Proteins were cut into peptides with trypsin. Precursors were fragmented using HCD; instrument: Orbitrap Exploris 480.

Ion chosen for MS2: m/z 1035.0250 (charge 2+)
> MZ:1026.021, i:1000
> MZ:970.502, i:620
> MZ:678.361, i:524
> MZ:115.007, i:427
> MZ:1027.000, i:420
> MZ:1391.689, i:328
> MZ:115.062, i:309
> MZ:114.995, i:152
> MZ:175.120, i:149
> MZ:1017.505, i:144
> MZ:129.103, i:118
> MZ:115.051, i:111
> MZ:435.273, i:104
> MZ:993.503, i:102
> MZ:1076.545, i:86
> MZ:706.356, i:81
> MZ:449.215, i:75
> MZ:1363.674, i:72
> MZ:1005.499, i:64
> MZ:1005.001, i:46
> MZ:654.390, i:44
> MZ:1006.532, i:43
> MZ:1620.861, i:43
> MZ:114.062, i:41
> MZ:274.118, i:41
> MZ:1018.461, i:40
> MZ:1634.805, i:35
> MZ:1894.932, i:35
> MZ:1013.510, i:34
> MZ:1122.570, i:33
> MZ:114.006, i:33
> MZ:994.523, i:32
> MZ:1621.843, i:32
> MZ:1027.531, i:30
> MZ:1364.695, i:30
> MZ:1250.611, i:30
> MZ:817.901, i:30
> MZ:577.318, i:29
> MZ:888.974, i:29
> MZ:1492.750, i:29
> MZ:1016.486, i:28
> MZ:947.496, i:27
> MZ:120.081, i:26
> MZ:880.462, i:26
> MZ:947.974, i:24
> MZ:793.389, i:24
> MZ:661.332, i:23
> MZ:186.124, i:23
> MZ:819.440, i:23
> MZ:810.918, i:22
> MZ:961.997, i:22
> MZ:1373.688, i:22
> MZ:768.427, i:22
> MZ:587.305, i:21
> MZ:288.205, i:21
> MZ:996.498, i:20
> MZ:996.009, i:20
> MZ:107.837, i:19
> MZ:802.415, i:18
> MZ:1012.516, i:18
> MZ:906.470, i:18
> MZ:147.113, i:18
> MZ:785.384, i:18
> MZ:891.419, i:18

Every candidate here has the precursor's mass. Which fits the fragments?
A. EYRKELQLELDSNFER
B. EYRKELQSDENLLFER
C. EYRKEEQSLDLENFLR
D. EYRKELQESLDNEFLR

D.

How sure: 99%
Interpreted peaks:
120.08 imm(F)
175.12 y1
288.21 y2
435.27 y3
449.22 b3
577.32 b4
661.33 y5-NH3
678.36 y5
706.36 b5
793.39 y6
802.42 b6-NH3
810.92 y13^2
817.90 b13^2
819.44 b6
880.46 y14-NH3^2
888.97 y14^2
891.42 b14^2
906.47 y7
947.50 b7
947.97 b15^2
962.00 y15-NH3^2
970.50 y15^2
993.50 y8
1026.02 precursor-H2O^2
1076.55 b8
1250.61 y10
1363.67 y11
1373.69 b11-H2O
1391.69 b11
1492.75 y12
1894.93 b15